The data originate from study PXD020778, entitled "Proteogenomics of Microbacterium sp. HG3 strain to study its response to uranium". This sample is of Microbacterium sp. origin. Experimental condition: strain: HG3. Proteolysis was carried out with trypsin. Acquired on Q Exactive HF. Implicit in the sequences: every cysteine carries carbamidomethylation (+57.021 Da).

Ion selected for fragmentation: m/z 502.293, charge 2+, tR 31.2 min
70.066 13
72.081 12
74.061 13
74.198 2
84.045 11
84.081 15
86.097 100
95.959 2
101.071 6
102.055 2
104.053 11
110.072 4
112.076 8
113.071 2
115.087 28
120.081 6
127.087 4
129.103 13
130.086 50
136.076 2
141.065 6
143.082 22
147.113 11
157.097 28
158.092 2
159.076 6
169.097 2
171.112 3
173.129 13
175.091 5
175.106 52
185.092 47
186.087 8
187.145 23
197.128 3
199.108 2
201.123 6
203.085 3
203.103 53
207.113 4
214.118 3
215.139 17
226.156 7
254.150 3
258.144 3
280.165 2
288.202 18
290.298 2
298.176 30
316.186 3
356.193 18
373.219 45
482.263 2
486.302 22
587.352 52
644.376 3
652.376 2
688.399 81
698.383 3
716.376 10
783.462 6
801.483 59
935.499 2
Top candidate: TTLTTLPTR
Est. probability: 99%
Could also be: none
Modified residues: none; Chemical formula: C43H78N12O15; Monoisotopic mass: 1002.5710 Da; Share of listed intensity explained: 64%
Assignments: 373.22 is y3, 486.30 is y4, 587.35 is y5, 688.40 is y6, 801.48 is y7, 203.10 is b2, 316.19 is b3, 158.09 is y1-NH3, 356.19 is y3-NH3, 185.09 is b2-H2O, 298.18 is b3-H2O, 74.06 is a1, 175.11 is a2, 171.11 is internal PT-CO, 187.15 is internal TL-CO, 197.13 is internal TL-H2O, 199.11 is internal PT, 215.14 is internal TL, 70.07 is imm P, 86.10 is imm L/I